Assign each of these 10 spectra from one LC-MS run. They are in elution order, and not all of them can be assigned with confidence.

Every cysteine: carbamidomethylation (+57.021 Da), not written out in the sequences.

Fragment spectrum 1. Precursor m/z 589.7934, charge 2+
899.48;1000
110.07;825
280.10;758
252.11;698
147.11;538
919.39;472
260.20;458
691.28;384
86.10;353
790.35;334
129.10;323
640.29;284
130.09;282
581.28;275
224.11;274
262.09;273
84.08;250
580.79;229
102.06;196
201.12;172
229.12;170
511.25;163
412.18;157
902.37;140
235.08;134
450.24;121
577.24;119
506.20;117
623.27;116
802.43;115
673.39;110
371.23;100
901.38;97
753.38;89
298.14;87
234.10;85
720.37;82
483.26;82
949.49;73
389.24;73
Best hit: (fo)-NHPEANVEIK, probable, 90%
PTMs: formylation on the N-terminus
Order taken from the database: N1-H2
Identified fragments: 84.08 imm. K-NH3, 86.10 imm. L/I, 102.06 imm. E, 110.07 imm. H, 129.10 y1-H2O, 130.09 y1-NH3, 147.11 y1, 201.12 internal-VE-CO, 229.12 internal-VE, 252.11 a2, 260.20 y2, 262.09 b2-H2O, 280.10 b2, 298.14 internal-PEA, 371.23 y3-H2O, 389.24 y3, 412.18 internal-PEAN, 450.24 y8++, 506.20 b4, 511.25 internal-PEANV, 577.24 b5, 580.79 p-H2O++, 581.28 p-NH3++, 640.29 internal-PEANVE, 673.39 y6, 691.28 b6, 790.35 b7, 802.43 y7, 899.48 y8, 901.38 b8-H2O, 902.37 b8-NH3, 919.39 b8

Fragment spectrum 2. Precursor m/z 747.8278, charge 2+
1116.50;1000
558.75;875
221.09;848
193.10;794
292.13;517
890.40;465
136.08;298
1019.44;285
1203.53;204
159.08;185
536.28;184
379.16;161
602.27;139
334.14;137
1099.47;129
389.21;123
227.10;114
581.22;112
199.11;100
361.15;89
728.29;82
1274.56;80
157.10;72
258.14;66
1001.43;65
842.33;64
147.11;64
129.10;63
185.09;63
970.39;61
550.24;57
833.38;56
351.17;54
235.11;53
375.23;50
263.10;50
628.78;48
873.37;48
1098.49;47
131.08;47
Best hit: GYASPEGN(-nh3)AEFNQK, likely, 70%
Identified fragments: 129.10 y1-H2O, 131.08 internal-AS-CO, 136.08 imm. Y, 147.11 y1, 157.10 internal-SP-CO, 159.08 internal-AS, 185.09 internal-SP, 193.10 a2, 199.11 internal-PE-CO, 221.09 b2, 227.10 internal-PE, 235.11 internal-YA, 258.14 y2-NH3, 292.13 b3, 351.17 a4, 361.15 b4-H2O, 379.16 b4, 389.21 y3, 536.28 y4, 550.24 y10-NH3++, 558.75 y10++, 581.22 internal-PEGN(-nh3)AE, 602.27 y11++, 628.78 y12-H2O++, 833.38 y7, 873.37 y8-NH3, 890.40 y8, 1001.43 y9-H2O, 1019.44 y9, 1098.49 y10-H2O, 1099.47 y10-NH3, 1116.50 y10, 1203.53 y11, 1274.56 y12

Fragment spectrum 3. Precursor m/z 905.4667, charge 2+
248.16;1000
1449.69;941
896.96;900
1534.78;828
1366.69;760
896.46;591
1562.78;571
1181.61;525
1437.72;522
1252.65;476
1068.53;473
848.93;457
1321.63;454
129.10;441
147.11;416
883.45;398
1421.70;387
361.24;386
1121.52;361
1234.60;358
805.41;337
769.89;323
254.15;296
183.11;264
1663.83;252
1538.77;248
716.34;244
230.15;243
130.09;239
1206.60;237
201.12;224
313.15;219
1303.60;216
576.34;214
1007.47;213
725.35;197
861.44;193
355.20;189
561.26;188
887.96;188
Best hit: LSATANALNENLSQITK + a sodium ion in place of a proton (+21.982 Da) (site open), probable, 90%
Identified fragments: 129.10 y1-H2O, 130.09 y1-NH3, 147.11 y1, 183.11 b2-H2O, 201.12 b2, 230.15 y2-H2O, 248.16 y2, 254.15 b3-H2O, 355.20 b4-H2O, 361.24 y3, 576.34 y5, 769.89 y14++, 805.41 y15++, 848.93 y16++, 896.46 p-H2O++, 896.96 p-NH3++, 1007.47 b10, 1068.53 y9, 1121.52 b11, 1181.61 y10, 1206.60 a12, 1234.60 b12, 1252.65 y11, 1321.63 b13, 1366.69 y12, 1421.70 a14, 1437.72 y13, 1449.69 b14, 1534.78 a15, 1538.77 y14, 1562.78 b15, 1663.83 b16

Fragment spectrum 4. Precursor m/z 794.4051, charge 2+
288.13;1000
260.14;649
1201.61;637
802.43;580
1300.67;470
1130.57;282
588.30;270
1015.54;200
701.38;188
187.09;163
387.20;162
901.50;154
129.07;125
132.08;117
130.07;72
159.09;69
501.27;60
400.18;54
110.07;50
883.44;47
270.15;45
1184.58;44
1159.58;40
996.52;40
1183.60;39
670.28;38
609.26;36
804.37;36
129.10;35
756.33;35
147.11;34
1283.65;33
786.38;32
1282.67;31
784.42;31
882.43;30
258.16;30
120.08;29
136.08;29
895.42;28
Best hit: TWVADNVTLSN(-nh3)GSIK, likely, 70%
Identified fragments: 129.10 y1-H2O, 147.11 y1, 159.09 imm. W, 260.14 a2, 288.13 b2, 387.20 b3, 400.18 internal-VADN, 501.27 y5, 588.30 y6, 670.28 b6-NH3, 701.38 y7, 784.42 y8-H2O, 786.38 b7, 802.43 y8, 901.50 y9, 1015.54 y10, 1130.57 y11, 1183.60 y12-H2O, 1184.58 y12-NH3, 1201.61 y12, 1282.67 y13-H2O, 1283.65 y13-NH3, 1300.67 y13

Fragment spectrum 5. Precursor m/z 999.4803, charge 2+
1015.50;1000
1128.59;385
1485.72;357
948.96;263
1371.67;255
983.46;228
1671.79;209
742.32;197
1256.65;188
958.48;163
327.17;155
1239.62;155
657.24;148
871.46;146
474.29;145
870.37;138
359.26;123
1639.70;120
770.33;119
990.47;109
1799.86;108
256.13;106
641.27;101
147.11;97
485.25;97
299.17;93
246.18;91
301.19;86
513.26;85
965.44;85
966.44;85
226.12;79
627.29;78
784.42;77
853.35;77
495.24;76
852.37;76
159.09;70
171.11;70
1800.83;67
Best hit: TPGAWNDQIGSSD(-h2o)GGVDLVK, likely, 75%; alternatively TPGAWNDQIGSS(-h2o)DGGVDLVK, unlikely, 5%
Identified fragments, assuming the first: 147.11 y1, 159.09 imm. W, 171.11 a2, 226.12 internal-PGA, 246.18 y2, 256.13 b3, 299.17 a4, 327.17 b4, 359.26 y3, 474.29 y4, 495.24 b5-H2O, 627.29 b6, 641.27 internal-PGAWND, 742.32 b7, 784.42 y8, 852.37 b8-H2O, 853.35 b8-NH3, 870.37 b8, 871.46 y9, 948.96 y19++, 958.48 y10, 965.44 b9-H2O, 966.44 b9-NH3, 983.46 b9, 990.47 p-H2O++, 1015.50 y11, 1128.59 y12, 1239.62 y13-NH3, 1256.65 y13, 1371.67 y14, 1485.72 y15, 1639.70 b17, 1671.79 y16, 1799.86 y18

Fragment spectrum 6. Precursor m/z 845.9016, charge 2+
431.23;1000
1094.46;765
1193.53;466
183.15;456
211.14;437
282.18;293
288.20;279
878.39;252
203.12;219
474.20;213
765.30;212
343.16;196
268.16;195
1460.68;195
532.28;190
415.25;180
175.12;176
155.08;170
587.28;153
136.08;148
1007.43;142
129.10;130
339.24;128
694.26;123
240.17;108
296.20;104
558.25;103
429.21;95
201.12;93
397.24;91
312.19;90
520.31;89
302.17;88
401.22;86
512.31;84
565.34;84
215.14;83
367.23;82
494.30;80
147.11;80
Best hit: MVGPIVSELAN(-nh3)DYDGK, likely, 70%
Identified fragments: 129.10 y1-H2O, 136.08 imm. Y, 147.11 y1, 203.12 a2, 268.16 internal-GPI, 367.23 internal-VGPI, 397.24 internal-PIVS, 694.26 y6, 765.30 y7, 878.39 y8, 1007.43 y9, 1094.46 y10, 1193.53 y11, 1460.68 y14

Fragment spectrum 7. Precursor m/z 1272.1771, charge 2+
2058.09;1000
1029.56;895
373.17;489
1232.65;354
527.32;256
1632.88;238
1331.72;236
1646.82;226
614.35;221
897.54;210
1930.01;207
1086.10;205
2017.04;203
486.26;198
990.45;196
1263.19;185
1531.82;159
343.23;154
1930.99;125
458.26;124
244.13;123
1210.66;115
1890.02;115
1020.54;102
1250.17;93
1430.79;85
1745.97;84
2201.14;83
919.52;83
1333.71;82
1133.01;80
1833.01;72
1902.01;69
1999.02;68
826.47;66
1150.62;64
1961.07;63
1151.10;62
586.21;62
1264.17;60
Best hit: SGVEIPAGSITTVVPTDLAVSPSPVK and a sodium ion in place of a proton (+21.982 Da), position not fixed by the fragments, probable, 90%
Identified fragments: 244.13 b3, 343.23 y3, 373.17 b4, 458.26 a5, 486.26 b5, 527.32 y5, 614.35 y6, 897.54 y9, 1029.56 y21++, 1086.10 y22++, 1150.62 y23++, 1232.65 y12, 1331.72 y13, 1430.79 y14, 1531.82 y15, 1632.88 y16, 1646.82 b17, 1745.97 y17, 1833.01 y18, 1890.02 y19, 1902.01 a20, 1930.01 b20, 1999.02 b21-H2O, 2017.04 b21, 2058.09 y21, 2201.14 b23

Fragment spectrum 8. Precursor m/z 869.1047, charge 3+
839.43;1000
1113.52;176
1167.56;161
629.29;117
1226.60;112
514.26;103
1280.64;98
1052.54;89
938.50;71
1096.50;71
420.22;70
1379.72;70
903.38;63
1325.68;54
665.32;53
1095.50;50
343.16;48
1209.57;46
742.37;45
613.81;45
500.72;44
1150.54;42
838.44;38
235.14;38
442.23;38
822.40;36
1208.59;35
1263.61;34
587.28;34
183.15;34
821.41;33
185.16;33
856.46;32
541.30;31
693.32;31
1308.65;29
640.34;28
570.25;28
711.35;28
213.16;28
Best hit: GGSSLNASNDPLIVIDNVPIDNN(-nh3)GVK, unlikely, 20%; alternatively GGSSLNASNDPLIVIDNVPIDN(-nh3)NGVK, unlikely, 20%
Identified fragments, assuming the first: 185.16 internal-IV-CO, 213.16 internal-IV, 343.16 internal-IDN, 420.22 y8++, 442.23 internal-VIDN, 514.26 y5, 570.25 b7-NH3, 587.28 b7, 629.29 y6, 742.37 y7, 821.41 y8-H2O, 822.40 y8-NH3, 839.43 y8, 903.38 b10, 938.50 y9, 1052.54 y10, 1095.50 b12-H2O, 1096.50 b12-NH3, 1113.52 b12, 1150.54 y11-NH3, 1167.56 y11, 1208.59 b13-H2O, 1209.57 b13-NH3, 1226.60 b13, 1263.61 y12-NH3, 1280.64 y12, 1308.65 b14-NH3, 1325.68 b14, 1379.72 y13

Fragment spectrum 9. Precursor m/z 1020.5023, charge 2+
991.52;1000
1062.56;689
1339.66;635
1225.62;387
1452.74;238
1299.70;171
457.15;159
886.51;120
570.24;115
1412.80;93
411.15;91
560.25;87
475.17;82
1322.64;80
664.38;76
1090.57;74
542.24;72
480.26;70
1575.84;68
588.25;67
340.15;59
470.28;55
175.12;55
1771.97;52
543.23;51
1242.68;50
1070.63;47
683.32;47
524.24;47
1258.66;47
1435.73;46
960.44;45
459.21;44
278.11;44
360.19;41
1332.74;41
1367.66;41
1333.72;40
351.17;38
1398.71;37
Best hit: ETT(fo)DLLNYAPTEALSAFR, possible, 40%; alternatively ET(fo)TDLLNYAPTEALSAFR, possible, 40%; alternatively (fo)-ETTDLLNYAPTEALSAFR, unlikely, 10%
Identified fragments, assuming the first: 175.12 y1, 278.11 internal-NY, 457.15 b4-H2O, 459.21 internal-TT(fo)DL, 475.17 b4, 480.26 y4, 560.25 a5, 570.24 b5-H2O, 588.25 b5, 664.38 y6, 683.32 b6-H2O, 960.44 b8-H2O, 991.52 y9, 1062.56 y10, 1225.62 y11, 1322.64 y12-NH3, 1339.66 y12, 1435.73 y13-NH3, 1452.74 y13

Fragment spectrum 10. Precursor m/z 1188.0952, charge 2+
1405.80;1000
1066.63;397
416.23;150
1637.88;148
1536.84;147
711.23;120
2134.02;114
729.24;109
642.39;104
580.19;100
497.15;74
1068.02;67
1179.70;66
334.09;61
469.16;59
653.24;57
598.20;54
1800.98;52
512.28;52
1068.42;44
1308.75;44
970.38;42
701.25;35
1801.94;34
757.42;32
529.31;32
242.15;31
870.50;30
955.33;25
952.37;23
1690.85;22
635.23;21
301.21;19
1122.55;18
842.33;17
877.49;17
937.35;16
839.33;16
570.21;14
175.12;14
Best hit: LQP(ox)GCYTMPEIPVIDLLPGSR picked at isotope +3, probable, 90%
PTMs: oxidation on P3
Order taken from the database: L1-Q2, P3-C5, P12-V13, P18-S20
Identified fragments: 175.12 y1, 242.15 b2, 416.23 y4, 512.28 y5-NH3, 529.31 y5, 642.39 y6, 757.42 y7, 870.50 y8, 1066.63 y10, 1179.70 y11, 1308.75 y12, 1405.80 y13, 1536.84 y14, 1637.88 y15, 1800.98 y16

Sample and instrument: The biological material was derived from Segatella baroniae B14. Recorded for this sample: strain: B14; material: cells; medium: M2-B. Enzymatic digestion was performed using trypsin. Instrument: Q Exactive HF (fragmentation by HCD).